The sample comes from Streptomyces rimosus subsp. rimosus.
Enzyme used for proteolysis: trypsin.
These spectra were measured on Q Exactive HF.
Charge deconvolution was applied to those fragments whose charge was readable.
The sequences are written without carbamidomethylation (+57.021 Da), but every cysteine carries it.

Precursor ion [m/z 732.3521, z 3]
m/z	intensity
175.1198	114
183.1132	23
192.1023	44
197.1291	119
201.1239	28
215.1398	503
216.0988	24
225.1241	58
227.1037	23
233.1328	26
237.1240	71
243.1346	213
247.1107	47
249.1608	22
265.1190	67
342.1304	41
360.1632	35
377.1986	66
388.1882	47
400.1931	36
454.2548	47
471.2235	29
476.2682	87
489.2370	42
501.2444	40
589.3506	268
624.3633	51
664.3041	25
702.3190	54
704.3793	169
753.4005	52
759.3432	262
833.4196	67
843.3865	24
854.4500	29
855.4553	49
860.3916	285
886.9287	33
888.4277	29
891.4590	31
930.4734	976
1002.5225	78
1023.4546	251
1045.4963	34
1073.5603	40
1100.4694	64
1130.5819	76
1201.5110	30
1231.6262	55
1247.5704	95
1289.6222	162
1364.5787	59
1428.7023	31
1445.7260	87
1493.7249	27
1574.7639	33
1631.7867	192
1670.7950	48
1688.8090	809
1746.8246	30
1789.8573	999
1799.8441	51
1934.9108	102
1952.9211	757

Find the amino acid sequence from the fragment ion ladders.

For precursor m/z 732.3521 and charge 3+: neutral mass 2194.034 Da.

y ladder as read from the C-terminus, with water plus a proton (19.018) as the base:
y1 175.1198: +156.1020 = R
y3 377.1986: +202.0788 = maybe A + M, or D + S, or T + T; order not shown
y4 476.2682: +99.0696 = V
y5 589.3506: +113.0824 = L/I
y6 704.3793: +115.0287 = D
y7 833.4196: +129.0403 = E
y8 930.4734: +97.0538 = P
y9 1045.4963: +115.0229 = D
y11 1289.6222: +244.1259 = maybe F + P, or L/I + M; order not shown
y12 1445.7260: +156.1038 = R
y13 1574.7639: +129.0379 = E
y14 1631.7867: +57.0228 = G
y15 1688.8090: +57.0223 = G
y16 1789.8573: +101.0483 = T
y17 1952.9211: +163.0638 = Y
From the last y ion to the intact peptide (MH+): 242.12 = maybe E + L/I, or K + N, or N + Q; order not shown

From these steps alone: <242.12>YTGGER<244.1259>DPEDLV<202.0788>R. I and L are not distinguished.

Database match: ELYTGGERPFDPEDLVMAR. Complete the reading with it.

242.12 = EL (calculated 242.127)
244.1259 = PF (calculated 244.121)
202.0788 = MA (calculated 202.078)
The peptide's calculated mass is 2194.036 Da.

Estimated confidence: secure
Fragment assignments:
  175.1198 y1
  215.1398 a2
  216.0988 internal TGG
  225.1241 b2-H2O
  227.1037 internal PE
  237.1240 internal YT-CO
  243.1346 b2
  247.1107 internal YT-H2O
  265.1190 internal YT
  342.1304 internal DPE
  377.1986 y3
  388.1882 b3-H2O
  400.1931 internal GGER
  476.2682 y4
  489.2370 b4-H2O
  589.3506 y5
  704.3793 y6
  833.4196 y7
  860.3916 b15 2+
  888.4277 b8-H2O
  930.4734 y8
  1045.4963 y9
  1247.5704 b11-H2O
  1289.6222 y11
  1428.7023 y12-NH3
  1445.7260 y12
  1574.7639 y13
  1631.7867 y14
  1670.7950 y15-H2O
  1688.8090 y15
  1789.8573 y16
  1934.9108 y17-H2O
  1952.9211 y17